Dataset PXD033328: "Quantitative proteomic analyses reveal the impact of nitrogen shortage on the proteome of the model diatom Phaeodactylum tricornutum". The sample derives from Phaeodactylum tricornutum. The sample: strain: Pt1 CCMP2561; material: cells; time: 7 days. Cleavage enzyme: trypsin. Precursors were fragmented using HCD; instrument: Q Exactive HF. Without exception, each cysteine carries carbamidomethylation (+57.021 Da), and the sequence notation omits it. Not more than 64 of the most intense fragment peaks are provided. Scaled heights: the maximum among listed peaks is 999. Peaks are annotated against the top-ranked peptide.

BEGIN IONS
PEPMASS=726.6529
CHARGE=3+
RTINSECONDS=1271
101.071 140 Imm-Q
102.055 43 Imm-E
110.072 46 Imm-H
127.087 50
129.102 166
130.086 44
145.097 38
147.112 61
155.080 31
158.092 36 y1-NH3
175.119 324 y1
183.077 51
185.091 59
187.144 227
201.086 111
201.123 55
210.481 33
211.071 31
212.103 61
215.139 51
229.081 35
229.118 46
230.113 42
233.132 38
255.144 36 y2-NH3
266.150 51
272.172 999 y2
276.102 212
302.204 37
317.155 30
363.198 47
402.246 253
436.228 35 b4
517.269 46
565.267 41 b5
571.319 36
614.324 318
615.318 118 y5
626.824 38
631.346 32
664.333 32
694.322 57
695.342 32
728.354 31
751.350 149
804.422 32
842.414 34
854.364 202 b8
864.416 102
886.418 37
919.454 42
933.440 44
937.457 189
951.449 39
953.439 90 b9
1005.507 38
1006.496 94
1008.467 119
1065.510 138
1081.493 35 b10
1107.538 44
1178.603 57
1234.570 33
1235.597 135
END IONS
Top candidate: HGIQESSDVQM(ox)SM(ox)TDIDPR 90%
Elemental formula: C86H140N26O36S2 | Calculated mass: 2176.9365 Da | Share of listed intensity explained: 36% | Bonds covered: 8 of 18 | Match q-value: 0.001 | Neutral mass: 2176.937 Da | Order taken from the database: H1-Q4, S6-D8, M11-T14, D15-D17